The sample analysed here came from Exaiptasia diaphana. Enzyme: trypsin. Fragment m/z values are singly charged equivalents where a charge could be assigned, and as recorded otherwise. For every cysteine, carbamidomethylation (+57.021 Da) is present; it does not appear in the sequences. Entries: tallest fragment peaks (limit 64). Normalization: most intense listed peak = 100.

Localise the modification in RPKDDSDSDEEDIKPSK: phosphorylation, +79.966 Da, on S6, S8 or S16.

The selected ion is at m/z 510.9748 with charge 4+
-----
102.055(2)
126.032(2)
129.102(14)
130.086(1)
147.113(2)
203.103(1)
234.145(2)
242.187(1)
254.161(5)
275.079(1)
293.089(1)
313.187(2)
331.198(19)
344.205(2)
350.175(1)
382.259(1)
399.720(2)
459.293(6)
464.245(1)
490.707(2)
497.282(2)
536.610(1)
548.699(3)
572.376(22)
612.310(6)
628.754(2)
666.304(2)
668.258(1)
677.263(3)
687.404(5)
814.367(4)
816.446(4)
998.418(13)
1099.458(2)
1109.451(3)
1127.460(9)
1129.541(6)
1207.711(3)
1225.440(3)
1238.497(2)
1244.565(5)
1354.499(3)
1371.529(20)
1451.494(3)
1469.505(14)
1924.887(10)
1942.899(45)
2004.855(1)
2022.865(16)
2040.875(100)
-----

The site turns out to be S8: RPKDDSDS(ph)DEEDIKPSK. Supporting ion data: b6²⁺ at 350.175 and b7 at 814.367. Fit: S8, not S6. The fragment evidence, y3 at 331.198, y5 at 572.376 and b12 at 1469.505, agrees with S8 but not with S16.

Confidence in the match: 99%
Fragment ions:
102.06,immonium E
129.10,y1-H2O
130.09,y1-NH3
147.11,y1
234.15,y2
242.19,IK internal
254.16,b2
313.19,y3-H2O
331.20,y3
344.21,y6²⁺
350.18,b6²⁺
382.26,b3
399.72,y7-H2O²⁺
459.29,y4
464.25,y8-H2O²⁺
497.28,b4
548.70,b9²⁺
572.38,y5
612.31,b5
628.75,b11-H3PO4²⁺
666.30,y12-H3PO4²⁺
687.40,y6
814.37,b7
816.45,y7
998.42,b9-H3PO4
1127.46,b10-H3PO4
1129.54,y10-H3PO4
1225.44,b10
1244.57,y11-H3PO4
1371.53,b12-H3PO4
1451.49,b12-H2O
1469.51,b12
2040.88,precursor